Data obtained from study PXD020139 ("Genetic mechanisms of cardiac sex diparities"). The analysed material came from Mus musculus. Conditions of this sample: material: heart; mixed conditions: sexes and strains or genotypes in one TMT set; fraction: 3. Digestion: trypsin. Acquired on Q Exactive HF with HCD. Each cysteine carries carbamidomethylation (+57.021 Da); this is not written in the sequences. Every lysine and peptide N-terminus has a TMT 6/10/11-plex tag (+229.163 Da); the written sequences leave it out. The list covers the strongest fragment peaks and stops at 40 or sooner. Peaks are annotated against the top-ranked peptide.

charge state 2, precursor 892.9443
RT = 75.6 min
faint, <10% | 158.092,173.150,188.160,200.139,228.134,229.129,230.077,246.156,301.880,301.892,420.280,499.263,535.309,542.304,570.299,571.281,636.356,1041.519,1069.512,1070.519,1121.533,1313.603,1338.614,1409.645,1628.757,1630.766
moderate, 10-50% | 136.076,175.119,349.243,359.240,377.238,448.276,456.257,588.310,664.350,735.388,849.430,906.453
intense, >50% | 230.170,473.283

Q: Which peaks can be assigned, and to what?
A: y1+ at 175.119; y2+ at 246.156; y3+ at 359.240; y4+ at 473.283; y5+ at 588.310; y10+ at 1121.533; b1+ at 377.238; b2+ at 448.276; b3+ at 535.309; b4+ at 664.350; b5+ at 735.388; b6+ at 849.430; b7+ at 906.453; b8+ at 1069.512; y1-NH3+ at 158.092; y2-NH3+ at 229.129; y4-NH3+ at 456.257; y5-H2O+ at 570.299; y5-NH3+ at 571.281; a1+ at 349.243; a2+ at 420.280; a4+ at 636.356; a8+ at 1041.519; int(NI-CO) at 200.139; int(NI) at 228.134; int(DN) at 230.077; Imm-Y at 136.076; intact tag at 230.170; b8+ 13C at 1070.519

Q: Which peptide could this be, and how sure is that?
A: FASEANGYQDNIAR
How sure: 99%